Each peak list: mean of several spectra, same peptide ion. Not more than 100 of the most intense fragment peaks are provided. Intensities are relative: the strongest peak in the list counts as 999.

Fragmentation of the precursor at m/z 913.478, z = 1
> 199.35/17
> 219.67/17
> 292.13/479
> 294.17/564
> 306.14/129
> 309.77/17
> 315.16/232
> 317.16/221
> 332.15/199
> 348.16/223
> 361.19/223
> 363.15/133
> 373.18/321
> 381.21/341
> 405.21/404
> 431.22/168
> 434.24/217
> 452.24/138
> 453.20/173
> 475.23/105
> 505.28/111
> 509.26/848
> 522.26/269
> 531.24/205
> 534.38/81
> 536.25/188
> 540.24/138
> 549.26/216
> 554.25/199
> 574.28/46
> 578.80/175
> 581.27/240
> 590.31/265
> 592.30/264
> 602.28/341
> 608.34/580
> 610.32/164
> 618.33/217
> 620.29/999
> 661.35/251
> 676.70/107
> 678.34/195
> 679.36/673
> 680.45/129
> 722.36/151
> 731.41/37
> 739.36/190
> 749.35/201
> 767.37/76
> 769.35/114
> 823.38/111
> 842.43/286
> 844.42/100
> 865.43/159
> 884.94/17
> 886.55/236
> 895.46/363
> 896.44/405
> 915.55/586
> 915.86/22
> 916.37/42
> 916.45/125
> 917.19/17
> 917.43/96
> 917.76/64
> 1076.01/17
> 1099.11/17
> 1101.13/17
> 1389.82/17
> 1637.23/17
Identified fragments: 294.17 (y2 +FK) | 381.21 (y3 +S) | 452.24 (y4 +A) | 509.26 (y5 +G) | 608.34 (y6 +V) | 679.36 (y7 +A) | 842.43 (y8 +Y) | 306.14 (b3 +AYA) | 405.21 (b4 +V) | 620.29 (b7 +GAS) | 767.37 (b8 +F) | 434.24 (y4-18) | 590.31 (y6-18) | 661.35 (y7-18) | 602.28 (b7-18) | 749.35 (b8-18) | 592.30 (a7) | 739.36 (a8) | 895.46 (p-18) | 896.44 (p-17) | 315.16 (int. VGAS)
First choice: AYAVGASFK, probability 0.99
PTMs: none | Explained intensity: 53% | Bonds covered: 8 of 8 | Residues whose order the peaks leave open: none

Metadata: Organism(s): Zea mays. Ions fragmented via CID.